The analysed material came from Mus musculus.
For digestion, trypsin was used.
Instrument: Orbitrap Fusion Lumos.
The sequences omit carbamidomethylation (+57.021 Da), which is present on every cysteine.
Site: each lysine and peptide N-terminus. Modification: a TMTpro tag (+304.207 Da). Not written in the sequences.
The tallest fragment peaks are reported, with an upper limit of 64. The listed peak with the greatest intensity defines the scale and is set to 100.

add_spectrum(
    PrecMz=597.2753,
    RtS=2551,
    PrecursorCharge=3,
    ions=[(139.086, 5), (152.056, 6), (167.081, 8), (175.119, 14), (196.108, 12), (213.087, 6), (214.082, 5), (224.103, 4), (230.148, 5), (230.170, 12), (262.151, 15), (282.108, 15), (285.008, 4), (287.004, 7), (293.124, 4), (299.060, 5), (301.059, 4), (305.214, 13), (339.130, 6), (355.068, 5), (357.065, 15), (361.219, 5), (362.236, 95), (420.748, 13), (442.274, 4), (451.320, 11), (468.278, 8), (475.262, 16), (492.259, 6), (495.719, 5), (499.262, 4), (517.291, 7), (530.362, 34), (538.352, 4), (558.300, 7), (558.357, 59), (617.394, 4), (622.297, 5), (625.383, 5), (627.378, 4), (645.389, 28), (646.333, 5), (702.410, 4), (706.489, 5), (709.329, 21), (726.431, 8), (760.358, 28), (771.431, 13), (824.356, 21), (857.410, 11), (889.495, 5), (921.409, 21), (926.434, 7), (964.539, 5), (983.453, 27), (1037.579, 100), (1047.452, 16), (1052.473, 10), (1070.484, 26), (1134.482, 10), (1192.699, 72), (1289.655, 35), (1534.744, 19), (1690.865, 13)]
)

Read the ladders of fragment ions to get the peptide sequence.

Charge 3+ and m/z 597.2753 put the neutral mass of the precursor at 1788.804 Da.

Starting from water plus a proton (19.018), the y series reads from the C-terminus:
y1 175.119: +156.101 = R
y2 262.151: +87.032 = S
y3 361.219: +99.068 = V
y4 475.262: +114.043 = N
y5 622.297: +147.035 = M(+15.99)
y6 709.329: +87.032 = S
y7 824.356: +115.027 = D
y8 921.409: +97.053 = P
Delta mass, final y ion to intact peptide (MH+): 868.40 = a stretch that the mass alone does not identify

b series, reading in from the N-terminus, initial value a proton (1.007):
b1 362.236: +361.229 = G with the terminal +304.21
b3 558.357: +196.121 = a gap that fits P + V (order open)
b4 645.389: +87.032 = S
b5 702.410: +57.021 = G

Joining the ladders at b 702.410 and y 921.409: 167.00 = S(+79.97)

Result: G<196.121>SGS(ph)PDSM(ox)NVSR, incomplete where a mass is shown.

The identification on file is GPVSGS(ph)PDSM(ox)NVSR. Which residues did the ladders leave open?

196.121 = PV (calculated 196.121)
The peptide's calculated mass is 1788.804 Da.

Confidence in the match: near certain
Ions assigned:
m/z 362.236: b1
m/z 558.357: b3
m/z 530.362: a3
m/z 645.389: b4
m/z 760.358: y7-64
m/z 824.356: y7
m/z 709.329: y6
m/z 921.409: y8
m/z 1047.452: y10-98
m/z 475.262: y4
m/z 262.151: y2
m/z 175.119: y1
m/z 771.431: b6-98
m/z 305.214: whole tag
m/z 857.410: y8-64
m/z 1134.482: y11-98
m/z 558.300: y5-64
m/z 622.297: y5
m/z 495.719: y9-98^2
m/z 361.219: y3
m/z 702.410: b5
m/z 627.378: b4-18
m/z 617.394: a4